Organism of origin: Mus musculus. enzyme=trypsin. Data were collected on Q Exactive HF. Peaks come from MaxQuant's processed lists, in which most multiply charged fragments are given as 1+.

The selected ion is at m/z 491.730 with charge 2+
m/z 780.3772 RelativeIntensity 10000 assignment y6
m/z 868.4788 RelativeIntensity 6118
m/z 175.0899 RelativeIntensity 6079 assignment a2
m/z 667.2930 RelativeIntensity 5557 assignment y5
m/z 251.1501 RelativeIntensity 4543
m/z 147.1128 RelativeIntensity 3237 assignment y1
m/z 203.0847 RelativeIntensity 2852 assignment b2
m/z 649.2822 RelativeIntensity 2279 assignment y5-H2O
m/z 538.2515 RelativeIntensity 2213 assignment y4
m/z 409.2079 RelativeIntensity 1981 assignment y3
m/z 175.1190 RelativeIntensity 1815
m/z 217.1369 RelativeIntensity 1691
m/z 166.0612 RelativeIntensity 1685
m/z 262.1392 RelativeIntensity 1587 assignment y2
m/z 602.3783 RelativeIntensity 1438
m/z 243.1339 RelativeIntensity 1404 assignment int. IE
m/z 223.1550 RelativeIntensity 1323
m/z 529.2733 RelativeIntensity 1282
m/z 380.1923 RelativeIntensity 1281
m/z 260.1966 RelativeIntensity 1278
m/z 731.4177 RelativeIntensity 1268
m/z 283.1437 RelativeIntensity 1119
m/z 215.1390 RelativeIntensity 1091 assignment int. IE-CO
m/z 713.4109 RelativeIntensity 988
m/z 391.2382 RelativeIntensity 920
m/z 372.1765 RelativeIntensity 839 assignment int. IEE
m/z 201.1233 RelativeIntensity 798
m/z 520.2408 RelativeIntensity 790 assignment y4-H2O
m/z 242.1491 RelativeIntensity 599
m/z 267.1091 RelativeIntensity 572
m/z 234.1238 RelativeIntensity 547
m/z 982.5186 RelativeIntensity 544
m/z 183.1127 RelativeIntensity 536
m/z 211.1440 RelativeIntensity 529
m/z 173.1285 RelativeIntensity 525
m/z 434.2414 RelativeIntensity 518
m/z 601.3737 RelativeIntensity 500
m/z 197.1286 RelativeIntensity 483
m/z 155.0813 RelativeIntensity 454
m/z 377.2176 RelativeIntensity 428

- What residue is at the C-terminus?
  K, that is, lysine.

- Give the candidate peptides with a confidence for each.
  1. AMIEEFDK (confidence 0.99)

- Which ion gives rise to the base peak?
  m/z 780.3772: y6, the last 6 residues (IEEFDK), charge 1+.

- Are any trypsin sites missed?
  There are none.